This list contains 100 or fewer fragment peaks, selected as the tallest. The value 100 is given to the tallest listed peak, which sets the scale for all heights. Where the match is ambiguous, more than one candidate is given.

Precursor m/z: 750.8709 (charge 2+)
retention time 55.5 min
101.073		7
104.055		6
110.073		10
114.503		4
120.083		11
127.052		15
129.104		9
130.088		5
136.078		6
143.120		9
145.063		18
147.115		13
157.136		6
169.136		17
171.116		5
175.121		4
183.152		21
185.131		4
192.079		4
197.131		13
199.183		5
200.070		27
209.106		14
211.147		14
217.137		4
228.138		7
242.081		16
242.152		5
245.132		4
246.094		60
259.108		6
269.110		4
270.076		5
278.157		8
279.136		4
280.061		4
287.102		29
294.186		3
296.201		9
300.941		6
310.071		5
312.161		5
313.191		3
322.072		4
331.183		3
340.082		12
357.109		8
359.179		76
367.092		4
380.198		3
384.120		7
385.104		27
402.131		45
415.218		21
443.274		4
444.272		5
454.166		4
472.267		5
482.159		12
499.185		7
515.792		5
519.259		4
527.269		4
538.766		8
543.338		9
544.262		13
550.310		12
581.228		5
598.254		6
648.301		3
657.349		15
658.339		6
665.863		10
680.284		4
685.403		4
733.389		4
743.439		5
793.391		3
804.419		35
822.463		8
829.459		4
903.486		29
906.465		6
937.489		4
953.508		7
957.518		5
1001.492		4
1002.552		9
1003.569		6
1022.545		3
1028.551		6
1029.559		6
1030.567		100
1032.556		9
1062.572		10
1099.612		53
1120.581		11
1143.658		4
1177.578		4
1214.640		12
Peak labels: imm(M) = 104.055, imm(H) = 110.073, imm(F) = 120.083, y1-18 = 129.104, y1-17 = 130.088, a1 = 145.063, y1 = 147.115, a2 = 259.108, b2-17 = 270.076, y2 = 278.157, b2 = 287.102, int PVV = 296.201, int DPV = 312.161, int LEH = 380.198, b3-18 = 384.120, b3-17 = 385.104, b3 = 402.131, y3 = 415.218, int PVVF = 443.274, b4-17 = 482.159, b4 = 499.185, int FLEH = 527.269, y4 = 544.262, y9^2 = 550.310, b5-17 = 581.228, b5 = 598.254, y5 = 657.349, int PVVFLE = 685.403, y6 = 804.419, y7 = 903.486, y8 = 1002.552, y9 = 1099.612, y10 = 1214.640
ID: [Carbamidomethyl]-DNDPVVFLEHMK
Confidence: 30%
Lower-ranked matches: D[Carbamidomethyl]NDPVVFLEHMK [25%]
The doubt is over which residue is modified.

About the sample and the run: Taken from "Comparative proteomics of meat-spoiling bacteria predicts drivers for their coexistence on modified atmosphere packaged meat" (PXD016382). Sample conditions: material: bacterial cells; medium: meat simulation medium; time: exponential growth phase. Digestion of the proteins employed trypsin. Setup: Q Exactive HF-X, HCD.